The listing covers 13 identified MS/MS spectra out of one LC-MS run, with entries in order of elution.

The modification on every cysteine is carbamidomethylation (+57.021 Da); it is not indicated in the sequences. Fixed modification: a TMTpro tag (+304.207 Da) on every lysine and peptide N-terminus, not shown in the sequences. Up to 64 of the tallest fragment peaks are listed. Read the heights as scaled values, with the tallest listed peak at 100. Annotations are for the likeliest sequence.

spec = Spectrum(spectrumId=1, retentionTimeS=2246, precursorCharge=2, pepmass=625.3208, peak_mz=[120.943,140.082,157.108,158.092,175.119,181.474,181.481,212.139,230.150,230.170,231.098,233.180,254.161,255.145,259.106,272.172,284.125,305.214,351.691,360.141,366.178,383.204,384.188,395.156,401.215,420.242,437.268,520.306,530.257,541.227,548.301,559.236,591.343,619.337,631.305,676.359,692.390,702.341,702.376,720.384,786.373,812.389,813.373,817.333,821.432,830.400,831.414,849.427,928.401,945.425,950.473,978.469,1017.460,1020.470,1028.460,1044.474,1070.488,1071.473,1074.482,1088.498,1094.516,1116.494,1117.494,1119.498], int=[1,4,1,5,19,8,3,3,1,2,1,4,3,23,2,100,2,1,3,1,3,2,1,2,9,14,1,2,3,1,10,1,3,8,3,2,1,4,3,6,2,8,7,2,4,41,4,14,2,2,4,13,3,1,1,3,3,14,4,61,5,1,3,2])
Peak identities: 175.119 -> y1 | 272.172 -> y2 | 401.215 -> y3 | 530.257 -> y4 | 631.305 -> y5 | 702.341 -> y6 | 830.400 -> y7 | 420.242 -> b1 | 548.301 -> b2 | 619.337 -> b3 | 720.384 -> b4 | 849.427 -> b5 | 978.469 -> b6 | 157.108 -> y1-H2O | 158.092 -> y1-NH3 | 254.161 -> y2-H2O | 255.145 -> y2-NH3 | 383.204 -> y3-H2O | 384.188 -> y3-NH3 | 812.389 -> y7-H2O | 813.373 -> y7-NH3 | 702.376 -> b4-H2O | 831.414 -> b5-H2O | 520.306 -> a2 | 591.343 -> a3 | 692.390 -> a4 | 821.432 -> a5 | 950.473 -> a6 | 231.098 -> int(TE) | 360.141 -> int(TEE) | 305.214 -> intact tag
Matches: {"DQATEEPR": "secure"}
Molecular formula: C45[13C]7H85N13[15N]2O20 | Share of listed intensity explained: 68% | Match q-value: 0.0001 | Order taken from the database: none

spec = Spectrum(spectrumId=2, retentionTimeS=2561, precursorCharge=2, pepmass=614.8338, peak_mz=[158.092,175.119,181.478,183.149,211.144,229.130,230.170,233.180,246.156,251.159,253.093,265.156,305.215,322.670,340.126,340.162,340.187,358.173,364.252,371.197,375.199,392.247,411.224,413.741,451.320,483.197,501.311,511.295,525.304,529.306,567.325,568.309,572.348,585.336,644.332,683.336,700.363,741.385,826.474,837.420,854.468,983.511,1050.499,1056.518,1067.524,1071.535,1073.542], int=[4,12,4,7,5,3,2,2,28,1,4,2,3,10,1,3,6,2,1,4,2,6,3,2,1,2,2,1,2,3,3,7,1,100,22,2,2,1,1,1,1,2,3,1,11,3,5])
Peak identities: 175.119 -> y1 | 246.156 -> y2 | 375.199 -> y3 | 585.336 -> y5 | 700.363 -> y6 | 837.420 -> y7 | 392.247 -> b1 | 529.306 -> b2 | 644.332 -> b3 | 741.385 -> b4 | 371.197 -> b4^2 | 854.468 -> b5 | 983.511 -> b6 | 158.092 -> y1-NH3 | 229.130 -> y2-NH3 | 358.173 -> y3-NH3 | 567.325 -> y5-H2O | 568.309 -> y5-NH3 | 683.336 -> y6-NH3 | 511.295 -> b2-H2O | 364.252 -> a1 | 501.311 -> a2 | 826.474 -> a5 | 183.149 -> int(PI-CO) | 211.144 -> int(PI) | 253.093 -> int(HD) | 340.187 -> int(PIE) | 411.224 -> int(PIEA) | 305.215 -> intact tag
Matches: {"SHDPIEAR": "secure"}
Molecular formula: C46[13C]7H86N14[15N]2O17 | Share of listed intensity explained: 81% | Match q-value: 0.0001 | Order taken from the database: none

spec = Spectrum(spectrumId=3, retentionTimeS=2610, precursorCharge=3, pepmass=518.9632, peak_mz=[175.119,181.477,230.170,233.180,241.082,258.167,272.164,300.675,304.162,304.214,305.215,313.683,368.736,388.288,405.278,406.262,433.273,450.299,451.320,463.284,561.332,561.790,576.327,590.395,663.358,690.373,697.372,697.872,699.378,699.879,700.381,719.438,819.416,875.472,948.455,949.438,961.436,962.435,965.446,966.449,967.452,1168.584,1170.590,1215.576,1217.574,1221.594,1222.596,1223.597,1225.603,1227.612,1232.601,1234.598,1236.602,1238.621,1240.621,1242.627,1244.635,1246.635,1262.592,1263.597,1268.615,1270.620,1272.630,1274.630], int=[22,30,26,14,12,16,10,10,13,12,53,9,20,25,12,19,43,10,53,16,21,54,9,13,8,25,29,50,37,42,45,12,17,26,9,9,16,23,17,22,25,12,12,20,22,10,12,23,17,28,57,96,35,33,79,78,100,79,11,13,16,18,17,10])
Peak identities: 451.320 -> y1 | 304.214 -> y2^2 | 368.736 -> y3^2 | 433.273 -> b1 | 561.332 -> b2 | 690.373 -> b3 | 819.416 -> b4 | 948.455 -> b5 | 590.395 -> y2-NH3 | 719.438 -> y3-NH3 | 405.278 -> a1 | 305.215 -> intact tag
Matches: {"QQEEERK": "probable"}
Molecular formula: C53[13C]14H113N15[15N]4O22 | Share of listed intensity explained: 17% | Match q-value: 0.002 | Order taken from the database: none

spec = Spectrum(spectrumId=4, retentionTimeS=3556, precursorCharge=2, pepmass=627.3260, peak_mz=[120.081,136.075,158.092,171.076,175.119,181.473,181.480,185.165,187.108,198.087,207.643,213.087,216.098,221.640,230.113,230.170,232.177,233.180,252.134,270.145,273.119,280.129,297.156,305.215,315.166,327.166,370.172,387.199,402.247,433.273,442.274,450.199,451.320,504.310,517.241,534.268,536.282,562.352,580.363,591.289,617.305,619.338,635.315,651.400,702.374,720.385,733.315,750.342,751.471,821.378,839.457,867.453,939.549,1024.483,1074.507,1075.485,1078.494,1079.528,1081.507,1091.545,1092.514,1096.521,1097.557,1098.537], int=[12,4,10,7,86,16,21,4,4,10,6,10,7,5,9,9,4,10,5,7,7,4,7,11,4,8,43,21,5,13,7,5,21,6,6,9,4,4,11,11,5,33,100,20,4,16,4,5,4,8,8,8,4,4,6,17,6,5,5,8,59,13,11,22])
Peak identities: 175.119 -> y1 | 387.199 -> y3 | 534.268 -> y4 | 635.315 -> y5 | 750.342 -> y6 | 821.378 -> y7 | 433.273 -> b1 | 504.310 -> b2 | 619.338 -> b3 | 720.385 -> b4 | 867.453 -> b5 | 1079.528 -> b7 | 158.092 -> y1-NH3 | 273.119 -> y2-NH3 | 370.172 -> y3-NH3 | 517.241 -> y4-NH3 | 617.305 -> y5-H2O | 733.315 -> y6-NH3 | 702.374 -> b4-H2O | 839.457 -> a5 | 213.087 -> int(PD) | 120.081 -> immonium F | 305.215 -> intact tag
Matches: {"QADTFPDR": "secure"}
Molecular formula: C48[13C]7H85N13[15N]2O18 | Share of listed intensity explained: 52% | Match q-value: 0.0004 | Order taken from the database: P6-D7

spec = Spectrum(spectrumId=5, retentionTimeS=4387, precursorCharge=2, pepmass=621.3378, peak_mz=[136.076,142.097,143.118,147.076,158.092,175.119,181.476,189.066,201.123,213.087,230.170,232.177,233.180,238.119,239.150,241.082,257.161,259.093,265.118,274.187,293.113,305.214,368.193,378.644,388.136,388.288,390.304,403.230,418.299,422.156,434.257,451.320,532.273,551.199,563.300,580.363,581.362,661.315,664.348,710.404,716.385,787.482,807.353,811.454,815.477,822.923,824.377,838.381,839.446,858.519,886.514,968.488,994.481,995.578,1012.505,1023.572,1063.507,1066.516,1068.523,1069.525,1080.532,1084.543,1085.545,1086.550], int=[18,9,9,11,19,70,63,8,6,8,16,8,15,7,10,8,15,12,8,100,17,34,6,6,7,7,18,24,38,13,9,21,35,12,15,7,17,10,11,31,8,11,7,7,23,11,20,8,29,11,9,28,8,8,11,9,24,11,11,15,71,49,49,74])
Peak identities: 175.119 -> y1 | 274.187 -> y2 | 403.230 -> y3 | 532.273 -> y4 | 661.315 -> y5 | 824.377 -> y6 | 418.299 -> b1 | 581.362 -> b2 | 710.404 -> b3 | 839.446 -> b4 | 968.488 -> b5 | 158.092 -> y1-NH3 | 257.161 -> y2-NH3 | 807.353 -> y6-NH3 | 390.304 -> a1 | 811.454 -> a4 | 388.136 -> int(EEE) | 422.156 -> int(YEE) | 551.199 -> int(YEEE) | 136.076 -> immonium Y | 305.214 -> intact tag
Matches: {"IYEEEVR": "secure"}
Molecular formula: C49[13C]7H89N11[15N]2O18 | Share of listed intensity explained: 43% | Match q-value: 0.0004 | Order taken from the database: none

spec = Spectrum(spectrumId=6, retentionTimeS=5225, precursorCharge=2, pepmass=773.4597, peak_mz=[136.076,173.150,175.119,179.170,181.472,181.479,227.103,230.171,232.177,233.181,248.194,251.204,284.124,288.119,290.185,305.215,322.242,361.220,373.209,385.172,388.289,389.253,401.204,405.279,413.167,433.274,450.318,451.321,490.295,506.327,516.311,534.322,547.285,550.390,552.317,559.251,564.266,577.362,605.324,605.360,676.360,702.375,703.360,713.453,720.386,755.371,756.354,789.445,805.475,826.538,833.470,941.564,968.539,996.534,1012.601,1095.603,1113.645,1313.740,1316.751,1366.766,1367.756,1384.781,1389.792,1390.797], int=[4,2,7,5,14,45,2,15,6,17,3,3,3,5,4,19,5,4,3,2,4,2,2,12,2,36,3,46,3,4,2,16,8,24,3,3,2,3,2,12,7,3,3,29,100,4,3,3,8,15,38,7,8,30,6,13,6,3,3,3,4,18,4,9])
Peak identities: 451.321 -> y1 | 550.390 -> y2 | 713.453 -> y3 | 826.538 -> y4 | 941.564 -> y5 | 1012.601 -> y6 | 1113.645 -> y7 | 433.274 -> b1 | 534.322 -> b2 | 605.360 -> b3 | 720.386 -> b4 | 833.470 -> b5 | 996.534 -> b6 | 1095.603 -> b7 | 516.311 -> b2-H2O | 702.375 -> b4-H2O | 703.360 -> b4-NH3 | 405.279 -> a1 | 506.327 -> a2 | 577.362 -> a3 | 805.475 -> a5 | 968.539 -> a6 | 288.119 -> int(TAD) | 401.204 -> int(TADI) | 136.076 -> immonium Y | 305.215 -> intact tag
Matches: {"QTADIYVK": "secure"}
Molecular formula: C58[13C]14H118N12[15N]4O20 | Share of listed intensity explained: 66% | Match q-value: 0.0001 | Order taken from the database: none

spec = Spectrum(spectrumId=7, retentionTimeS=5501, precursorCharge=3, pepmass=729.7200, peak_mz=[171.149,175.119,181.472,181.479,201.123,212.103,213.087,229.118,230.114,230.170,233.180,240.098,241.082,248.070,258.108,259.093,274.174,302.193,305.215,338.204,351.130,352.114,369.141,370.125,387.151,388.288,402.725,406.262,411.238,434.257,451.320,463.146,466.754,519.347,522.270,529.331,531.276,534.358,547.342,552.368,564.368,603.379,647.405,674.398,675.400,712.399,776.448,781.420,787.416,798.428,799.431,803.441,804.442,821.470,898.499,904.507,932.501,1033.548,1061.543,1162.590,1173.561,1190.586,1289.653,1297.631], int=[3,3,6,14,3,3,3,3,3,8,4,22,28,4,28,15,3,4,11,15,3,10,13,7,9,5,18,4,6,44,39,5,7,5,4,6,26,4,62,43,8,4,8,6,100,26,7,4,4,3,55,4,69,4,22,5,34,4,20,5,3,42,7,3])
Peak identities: 451.320 -> y1 | 552.368 -> y2 | 712.399 -> y3 | 799.431 -> y4 | 898.499 -> y5 | 434.257 -> b1 | 547.342 -> b2 | 675.400 -> b3 | 804.442 -> b4 | 932.501 -> b5 | 1061.543 -> b6 | 1190.586 -> b7 | 1289.653 -> b8 | 534.358 -> y2-H2O | 781.420 -> y4-H2O | 529.331 -> b2-H2O | 787.416 -> b4-NH3 | 1173.561 -> b7-NH3 | 406.262 -> a1 | 519.347 -> a2 | 647.405 -> a3 | 776.448 -> a4 | 904.507 -> a5 | 1033.548 -> a6 | 1162.590 -> a7 | 201.123 -> int(EV-CO) | 229.118 -> int(EV) | 230.114 -> int(QE-CO) | 240.098 -> int(QE-H2O) | 241.082 -> int(EE-H2O) | 248.070 -> int(SC) | 258.108 -> int(QE) | 259.093 -> int(EE) | 369.141 -> int(EQE-H2O) | 387.151 -> int(EQE) | 305.215 -> intact tag
Matches: {"ELQEQEEVVSCTK": "secure"}
Molecular formula: C80[13C]14H157N19[15N]4O33S | Share of listed intensity explained: 80% | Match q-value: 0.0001 | Order taken from the database: none

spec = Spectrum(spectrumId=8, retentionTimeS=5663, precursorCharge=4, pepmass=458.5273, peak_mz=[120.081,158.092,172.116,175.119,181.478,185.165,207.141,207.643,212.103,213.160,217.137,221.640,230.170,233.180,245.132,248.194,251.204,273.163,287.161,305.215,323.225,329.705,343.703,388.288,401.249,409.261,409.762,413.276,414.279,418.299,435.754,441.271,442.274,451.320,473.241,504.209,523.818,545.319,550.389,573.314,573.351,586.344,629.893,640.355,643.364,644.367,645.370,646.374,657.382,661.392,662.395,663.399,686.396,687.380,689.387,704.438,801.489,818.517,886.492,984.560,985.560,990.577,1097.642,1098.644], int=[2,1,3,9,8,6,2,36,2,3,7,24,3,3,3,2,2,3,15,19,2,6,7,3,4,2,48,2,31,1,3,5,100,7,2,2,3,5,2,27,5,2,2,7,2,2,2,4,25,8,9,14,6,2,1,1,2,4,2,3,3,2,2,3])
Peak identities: 175.119 -> y1 | 818.517 -> y4 | 409.762 -> y4^2 | 523.818 -> y6^2 | 573.351 -> y7^2 | 629.893 -> y8^2 | 442.274 -> b1 | 221.640 -> b1^2 | 573.314 -> b2 | 287.161 -> b2^2 | 686.396 -> b3 | 343.703 -> b3^2 | 158.092 -> y1-NH3 | 704.438 -> y3-NH3 | 801.489 -> y4-NH3 | 401.249 -> y4-NH3^2 | 414.279 -> a1 | 545.319 -> a2 | 185.165 -> int(LV-CO) | 212.103 -> int(PN) | 213.160 -> int(LV) | 217.137 -> int(ML-CO) | 245.132 -> int(ML) | 441.271 -> int(LVLD) | 305.215 -> intact tag
Matches: {"HMLVLDPNKR": "secure"}
Molecular formula: C69[13C]14H141N19[15N]4O20S | Share of listed intensity explained: 64% | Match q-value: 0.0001 | Order taken from the database: L5-D6, P7-K9

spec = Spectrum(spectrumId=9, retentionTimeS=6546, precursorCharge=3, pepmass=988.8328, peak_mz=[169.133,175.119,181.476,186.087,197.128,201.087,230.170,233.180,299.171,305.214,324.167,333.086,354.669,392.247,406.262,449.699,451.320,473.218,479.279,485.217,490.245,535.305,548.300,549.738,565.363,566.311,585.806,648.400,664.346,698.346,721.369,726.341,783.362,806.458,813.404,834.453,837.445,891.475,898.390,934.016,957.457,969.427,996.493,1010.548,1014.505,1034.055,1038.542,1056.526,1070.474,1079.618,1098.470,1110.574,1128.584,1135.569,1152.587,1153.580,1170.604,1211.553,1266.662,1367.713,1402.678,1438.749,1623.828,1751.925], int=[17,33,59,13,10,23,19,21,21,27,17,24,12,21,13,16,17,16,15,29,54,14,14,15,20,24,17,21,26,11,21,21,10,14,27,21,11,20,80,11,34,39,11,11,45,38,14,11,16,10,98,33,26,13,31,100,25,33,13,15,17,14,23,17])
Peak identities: 175.119 -> y1 | 490.245 -> y4 | 1170.604 -> y11 | 585.806 -> y11^2 | 934.016 -> y18^2 | 1034.055 -> y20^2 | 392.247 -> b1 | 479.279 -> b2 | 566.311 -> b3 | 726.341 -> b4 | 783.362 -> b5 | 898.390 -> b6 | 969.427 -> b7 | 1098.470 -> b8 | 1211.553 -> b9 | 473.218 -> y4-NH3 | 813.404 -> y7-NH3 | 957.457 -> y9-NH3 | 1056.526 -> y10-NH3 | 1152.587 -> y11-H2O | 1153.580 -> y11-NH3 | 1266.662 -> y12-NH3 | 1367.713 -> y13-NH3 | 1438.749 -> y14-NH3 | 1623.828 -> y16-NH3 | 548.300 -> b3-H2O | 698.346 -> a4 | 1070.474 -> a8 | 169.133 -> int(PV-CO) | 186.087 -> int(GQ) | 197.128 -> int(PV) | 201.087 -> int(AE) | 299.171 -> int(LGQ) | 333.086 -> int(CGD) | 305.214 -> intact tag
Matches: {"SSSCGDAELLGQATLPVGSPSRPMSR": "probable"}
Molecular formula: C116[13C]7H207N35[15N]2O43S2 | Share of listed intensity explained: 63% | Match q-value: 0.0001 | Order taken from the database: L10-L15, P16-R22, P23-S25

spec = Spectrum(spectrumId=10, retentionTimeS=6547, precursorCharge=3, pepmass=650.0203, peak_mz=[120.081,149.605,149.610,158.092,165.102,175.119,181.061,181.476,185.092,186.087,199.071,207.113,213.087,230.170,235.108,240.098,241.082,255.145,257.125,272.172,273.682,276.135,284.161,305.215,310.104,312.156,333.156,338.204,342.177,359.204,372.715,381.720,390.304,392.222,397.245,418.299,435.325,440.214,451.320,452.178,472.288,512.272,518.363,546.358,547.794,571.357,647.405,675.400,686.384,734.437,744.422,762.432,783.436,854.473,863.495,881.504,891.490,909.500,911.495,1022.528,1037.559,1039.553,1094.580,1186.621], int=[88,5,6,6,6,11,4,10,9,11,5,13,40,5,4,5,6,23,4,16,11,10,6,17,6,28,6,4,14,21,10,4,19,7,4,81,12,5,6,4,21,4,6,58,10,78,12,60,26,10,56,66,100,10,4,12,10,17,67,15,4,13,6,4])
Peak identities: 175.119 -> y1 | 272.172 -> y2 | 359.204 -> y3 | 472.288 -> y4 | 571.357 -> y5 | 686.384 -> y6 | 783.436 -> y7 | 392.222 -> y7^2 | 854.473 -> y8 | 911.495 -> y9 | 1039.553 -> y10 | 1186.621 -> y11 | 418.299 -> b1 | 546.358 -> b2 | 675.400 -> b3 | 762.432 -> b4 | 909.500 -> b5 | 1037.559 -> b6 | 1094.580 -> b7 | 158.092 -> y1-NH3 | 255.145 -> y2-NH3 | 342.177 -> y3-NH3 | 1022.528 -> y10-NH3 | 744.422 -> b4-H2O | 891.490 -> b5-H2O | 390.304 -> a1 | 518.363 -> a2 | 647.405 -> a3 | 734.437 -> a4 | 881.504 -> a5 | 185.092 -> int(SP) | 186.087 -> int(QG) | 207.113 -> int(SF-CO) | 213.087 -> int(PD) | 235.108 -> int(SF) | 257.125 -> int(QGA) | 276.135 -> int(FQ) | 312.156 -> int(PDV) | 333.156 -> int(FQG) | 397.245 -> int(VISP) | 512.272 -> int(PDVIS) | 120.081 -> immonium F | 305.215 -> intact tag
Matches: {"LQESFQGAPDVISPR": "secure"}
Molecular formula: C80[13C]7H139N21[15N]2O27 | Share of listed intensity explained: 89% | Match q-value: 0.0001 | Order taken from the database: none

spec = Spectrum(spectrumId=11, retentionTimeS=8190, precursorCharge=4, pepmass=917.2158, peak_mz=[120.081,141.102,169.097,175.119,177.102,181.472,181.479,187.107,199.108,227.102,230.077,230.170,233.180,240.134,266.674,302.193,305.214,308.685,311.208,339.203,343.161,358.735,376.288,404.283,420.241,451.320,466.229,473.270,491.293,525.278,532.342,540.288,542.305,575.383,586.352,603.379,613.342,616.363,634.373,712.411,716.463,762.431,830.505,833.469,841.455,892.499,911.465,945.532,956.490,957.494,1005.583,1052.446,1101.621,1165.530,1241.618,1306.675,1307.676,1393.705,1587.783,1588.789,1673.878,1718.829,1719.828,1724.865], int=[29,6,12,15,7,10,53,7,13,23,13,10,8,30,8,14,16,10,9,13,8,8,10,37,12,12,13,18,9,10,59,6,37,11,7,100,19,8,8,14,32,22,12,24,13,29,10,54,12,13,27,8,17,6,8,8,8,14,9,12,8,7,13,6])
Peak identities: 175.119 -> y1 | 542.305 -> y5 | 613.342 -> y6 | 712.411 -> y7 | 956.490 -> y9 | 404.283 -> b1 | 532.342 -> b2 | 603.379 -> b3 | 716.463 -> b4 | 830.505 -> b5 | 945.532 -> b6 | 1101.621 -> b8 | 1241.618 -> b22^2 | 525.278 -> y5-NH3 | 892.499 -> y9-CH4SO | 1005.583 -> y10-CH4SO | 1306.675 -> y13-CH4SO | 1393.705 -> y14-CH4SO | 1587.783 -> y16-CH4SO | 1718.829 -> y17-CH4SO | 586.352 -> b3-NH3 | 376.288 -> a1 | 575.383 -> a3 | 141.102 -> int(AP-CO) | 169.097 -> int(AP) | 199.108 -> int(PE-CO) | 227.102 -> int(PE) | 230.077 -> int(ND) | 240.134 -> int(PAA) | 339.203 -> int(PAAV) | 343.161 -> int(LND) | 466.229 -> int(PEPAA) | 120.081 -> immonium F | 305.214 -> intact tag | 957.494 -> y9 M+1 | 1307.676 -> y13-CH4SO M+1 | 1588.789 -> y16-CH4SO M+1 | 1719.828 -> y17-CH4SO M+1
Matches: {"VQALNDVGFAPEPAAVMGHSGEDLPM(+15.99)VAPGNVR": "probable"}
Molecular formula: C153[13C]7H254N42[15N]2O50S2 | Share of listed intensity explained: 71% | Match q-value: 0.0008 | Order taken from the database: V7-G8, F9-E22, D23-L24, P25-M26, P29-V32

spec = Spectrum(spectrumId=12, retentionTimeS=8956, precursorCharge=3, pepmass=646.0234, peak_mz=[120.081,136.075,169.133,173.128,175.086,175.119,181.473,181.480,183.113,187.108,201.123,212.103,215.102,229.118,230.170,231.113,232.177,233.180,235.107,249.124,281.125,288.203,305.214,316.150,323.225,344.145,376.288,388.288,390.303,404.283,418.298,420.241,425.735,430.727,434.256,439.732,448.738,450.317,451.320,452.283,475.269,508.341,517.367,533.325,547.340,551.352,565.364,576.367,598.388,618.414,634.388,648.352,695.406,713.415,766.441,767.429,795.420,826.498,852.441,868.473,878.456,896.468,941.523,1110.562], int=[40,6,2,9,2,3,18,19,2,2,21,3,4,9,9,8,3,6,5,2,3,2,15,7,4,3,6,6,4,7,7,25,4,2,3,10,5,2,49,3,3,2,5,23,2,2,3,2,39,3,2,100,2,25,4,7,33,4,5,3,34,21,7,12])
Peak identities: 451.320 -> y1 | 598.388 -> y2 | 713.415 -> y3 | 826.498 -> y4 | 941.523 -> y5 | 420.241 -> b1 | 533.325 -> b2 | 648.352 -> b3 | 795.420 -> b4 | 896.468 -> b5 | 1110.562 -> b7 | 695.406 -> y3-H2O | 878.456 -> b5-H2O | 767.429 -> a4 | 868.473 -> a5 | 173.128 -> int(TV-CO) | 183.113 -> int(TV-H2O) | 187.108 -> int(VD-CO) | 201.123 -> int(TV) | 215.102 -> int(VD) | 229.118 -> int(LD) | 231.113 -> int(FT-H2O) | 249.124 -> int(FT) | 316.150 -> int(TVD) | 344.145 -> int(DLD) | 120.081 -> immonium F | 305.214 -> intact tag
Matches: {"DLDFTVDLDFK": "secure"}
Molecular formula: C77[13C]14H140N14[15N]4O27 | Share of listed intensity explained: 74% | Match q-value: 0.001 | Order taken from the database: none

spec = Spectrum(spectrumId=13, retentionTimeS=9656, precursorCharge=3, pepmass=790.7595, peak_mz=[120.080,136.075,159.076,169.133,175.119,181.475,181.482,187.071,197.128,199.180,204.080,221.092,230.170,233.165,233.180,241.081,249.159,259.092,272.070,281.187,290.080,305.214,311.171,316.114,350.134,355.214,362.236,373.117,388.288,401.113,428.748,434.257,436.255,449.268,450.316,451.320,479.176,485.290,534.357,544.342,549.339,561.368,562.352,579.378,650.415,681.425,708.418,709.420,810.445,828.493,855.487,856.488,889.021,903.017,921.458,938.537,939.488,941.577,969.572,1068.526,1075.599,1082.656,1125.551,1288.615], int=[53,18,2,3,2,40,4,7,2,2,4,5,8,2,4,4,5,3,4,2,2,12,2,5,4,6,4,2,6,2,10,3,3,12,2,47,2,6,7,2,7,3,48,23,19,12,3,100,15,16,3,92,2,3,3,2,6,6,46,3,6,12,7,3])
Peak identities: 451.320 -> y1 | 579.378 -> y2 | 650.415 -> y3 | 810.445 -> y4 | 939.488 -> y5 | 1068.526 -> y6 | 1125.551 -> y7 | 1288.615 -> y8 | 362.236 -> b1 | 449.268 -> b2 | 562.352 -> b3 | 709.420 -> b4 | 856.488 -> b5 | 969.572 -> b6 | 1082.656 -> b7 | 561.368 -> y2-H2O | 544.342 -> b3-H2O | 534.357 -> a3 | 681.425 -> a4 | 828.493 -> a5 | 941.577 -> a6 | 159.076 -> int(GE-CO) | 187.071 -> int(GE) | 221.092 -> int(YG) | 241.081 -> int(EE-H2O) | 259.092 -> int(EE) | 272.070 -> int(EC-H2O) | 290.080 -> int(EC) | 316.114 -> int(GEE) | 350.134 -> int(YGE) | 479.176 -> int(YGEE) | 120.080 -> immonium F | 136.075 -> immonium Y | 305.214 -> intact tag
Matches: {"GSLFFLLYGEECAQK": "secure"}
Molecular formula: C97[13C]14H170N20[15N]4O30S | Share of listed intensity explained: 80% | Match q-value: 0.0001 | Order taken from the database: none

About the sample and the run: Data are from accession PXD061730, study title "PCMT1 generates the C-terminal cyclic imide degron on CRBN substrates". Species listed for the study: Homo sapiens and Mus musculus. Urea lysis, reduction and alkylation, methanol-chloroform precipitation, Lys-C/trypsin digestion, TMTpro 16-plex labelling, high-pH reverse-phase fractionation into 20 pooled fractions, LC-MS/MS on an Orbitrap Eclipse. Experimental condition: run type: fraction series; material: hippocampus; tmt channels: wild type and Crbn knockout mice (4 each); fraction: 7. Protein cleavage by trypsin. Spectra were acquired by HCD fragmentation; the instrument was Orbitrap Eclipse.